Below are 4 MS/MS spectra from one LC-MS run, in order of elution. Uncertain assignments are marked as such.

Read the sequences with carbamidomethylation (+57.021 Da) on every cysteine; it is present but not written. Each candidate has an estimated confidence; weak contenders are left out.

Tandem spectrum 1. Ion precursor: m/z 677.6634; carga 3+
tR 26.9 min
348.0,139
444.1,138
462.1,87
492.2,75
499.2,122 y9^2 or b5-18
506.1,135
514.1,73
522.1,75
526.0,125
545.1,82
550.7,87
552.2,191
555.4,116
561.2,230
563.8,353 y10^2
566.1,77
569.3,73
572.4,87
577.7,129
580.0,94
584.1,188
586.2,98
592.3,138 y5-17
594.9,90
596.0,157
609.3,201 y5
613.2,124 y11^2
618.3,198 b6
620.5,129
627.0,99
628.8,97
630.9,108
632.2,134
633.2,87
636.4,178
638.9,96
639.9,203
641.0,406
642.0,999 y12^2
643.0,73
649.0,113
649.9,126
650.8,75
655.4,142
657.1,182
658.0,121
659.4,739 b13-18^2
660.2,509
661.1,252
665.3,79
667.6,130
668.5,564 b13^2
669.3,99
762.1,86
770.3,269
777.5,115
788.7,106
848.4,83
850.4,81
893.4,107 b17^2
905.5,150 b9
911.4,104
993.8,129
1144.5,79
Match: SGKIMTMGVEGEDSLYSVK (75%); something else (25%)

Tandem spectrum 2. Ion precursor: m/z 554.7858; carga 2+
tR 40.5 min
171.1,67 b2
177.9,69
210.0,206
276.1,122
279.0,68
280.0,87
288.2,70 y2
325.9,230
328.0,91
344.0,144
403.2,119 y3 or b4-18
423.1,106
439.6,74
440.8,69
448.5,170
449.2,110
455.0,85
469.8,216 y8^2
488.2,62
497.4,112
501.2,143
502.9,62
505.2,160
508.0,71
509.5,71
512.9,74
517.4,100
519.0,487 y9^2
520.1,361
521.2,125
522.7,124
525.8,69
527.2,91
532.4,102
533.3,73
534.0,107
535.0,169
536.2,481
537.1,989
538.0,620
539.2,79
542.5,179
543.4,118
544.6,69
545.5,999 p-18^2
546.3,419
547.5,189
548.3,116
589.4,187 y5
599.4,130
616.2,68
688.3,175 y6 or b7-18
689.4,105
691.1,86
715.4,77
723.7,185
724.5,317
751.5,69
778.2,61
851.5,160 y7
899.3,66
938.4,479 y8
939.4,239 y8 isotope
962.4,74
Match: AVSYVDADLR (85%); something else (15%)
Calculated mass: 1107.5560 Da
Mass error: +0.9 ppm
Bonds covered: 5 of 9
Residues whose order the peaks leave open: Y4-V5, D6-D8, L9-R10

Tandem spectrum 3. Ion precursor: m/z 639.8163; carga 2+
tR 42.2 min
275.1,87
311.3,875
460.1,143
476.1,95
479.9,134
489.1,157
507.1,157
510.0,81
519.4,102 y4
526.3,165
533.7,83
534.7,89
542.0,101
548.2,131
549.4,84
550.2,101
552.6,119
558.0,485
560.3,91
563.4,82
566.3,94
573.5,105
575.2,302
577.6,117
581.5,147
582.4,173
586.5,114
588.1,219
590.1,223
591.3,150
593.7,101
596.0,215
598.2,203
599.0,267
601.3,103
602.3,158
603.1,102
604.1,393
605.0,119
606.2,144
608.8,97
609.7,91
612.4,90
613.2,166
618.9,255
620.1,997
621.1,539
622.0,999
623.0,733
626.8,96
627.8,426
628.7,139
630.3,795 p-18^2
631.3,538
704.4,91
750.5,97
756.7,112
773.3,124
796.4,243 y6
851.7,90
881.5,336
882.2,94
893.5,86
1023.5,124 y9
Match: SPAGGINYVMNR (60%); something else (40%)

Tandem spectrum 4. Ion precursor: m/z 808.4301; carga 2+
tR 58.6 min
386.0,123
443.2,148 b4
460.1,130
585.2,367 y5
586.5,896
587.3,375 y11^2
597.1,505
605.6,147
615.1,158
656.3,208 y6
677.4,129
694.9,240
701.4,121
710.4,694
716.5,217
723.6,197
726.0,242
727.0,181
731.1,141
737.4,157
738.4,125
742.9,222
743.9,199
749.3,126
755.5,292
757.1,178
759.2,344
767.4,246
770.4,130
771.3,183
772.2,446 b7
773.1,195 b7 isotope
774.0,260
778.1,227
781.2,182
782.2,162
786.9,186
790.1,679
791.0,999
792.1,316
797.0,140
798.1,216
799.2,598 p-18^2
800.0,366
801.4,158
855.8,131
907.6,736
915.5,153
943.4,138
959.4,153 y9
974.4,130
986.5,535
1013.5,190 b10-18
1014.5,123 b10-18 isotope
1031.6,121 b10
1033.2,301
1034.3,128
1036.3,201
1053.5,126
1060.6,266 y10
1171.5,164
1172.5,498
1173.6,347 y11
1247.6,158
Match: LESILTDTSAPLAER (90%)
Calculated mass: 1614.8465 Da
Mass error: -0.5 ppm
Bonds covered: 6 of 14
Residues whose order the peaks leave open: L1-I4, T8-S9, P11-R15

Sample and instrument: Only two runs are present: one labelled as a control and one labelled 'PDSSalt', probably a salt treatment or a different sample type. Enzyme used for proteolysis: trypsin. The spectra were recorded with CID fragmentation. Fragment m/z values are accurate only to about 0.5.